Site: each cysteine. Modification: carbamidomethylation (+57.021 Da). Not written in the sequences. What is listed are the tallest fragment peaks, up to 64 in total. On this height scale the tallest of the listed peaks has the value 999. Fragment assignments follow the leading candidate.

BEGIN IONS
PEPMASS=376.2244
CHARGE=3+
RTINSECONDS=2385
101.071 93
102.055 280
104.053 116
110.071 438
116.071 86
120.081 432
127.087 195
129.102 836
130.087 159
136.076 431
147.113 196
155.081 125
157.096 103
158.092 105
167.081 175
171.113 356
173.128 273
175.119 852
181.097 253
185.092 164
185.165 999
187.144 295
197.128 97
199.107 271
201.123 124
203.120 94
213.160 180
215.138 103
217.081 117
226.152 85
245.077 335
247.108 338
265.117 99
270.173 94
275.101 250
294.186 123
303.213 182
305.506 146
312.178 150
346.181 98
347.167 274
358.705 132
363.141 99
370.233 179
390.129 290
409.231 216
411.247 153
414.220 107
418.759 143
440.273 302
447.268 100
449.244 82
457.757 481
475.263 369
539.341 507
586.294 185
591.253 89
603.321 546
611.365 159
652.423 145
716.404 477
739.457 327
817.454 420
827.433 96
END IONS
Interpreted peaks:
y1 175.119
y3 347.167
y4 475.263
y5 603.321
y6 716.404
y6²⁺ 358.705
y7 817.454
y7²⁺ 409.231
y8²⁺ 457.757
y8³⁺ 305.506
b2 213.160
y1-NH3 158.092
y5-NH3 586.294
y8-NH3²⁺ 449.244
a2 185.165
immonium Q 101.071
Match: LVPTIQKGDR
Match probability: 99%
Modified residues: none
Molecular formula: C49H87N15O15
Monoisotopic mass: 1125.6506 Da
Share of listed intensity explained: 35%
Backbone bonds with an ion: 7 of 9
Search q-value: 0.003
Protein: Glutathione S-transferase omega (DPMN_173257, A0A9D4E335)
Location: 70-79
Precursor neutral mass: 1125.651 Da
Residues the ladder does not order: L1-V2, G8-D9

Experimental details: The biological source of the sample is Dreissena rostriformis bugensis. Sample details: material: digestive gland. The proteins underwent trypsin digestion. Run on Q Exactive HF-X.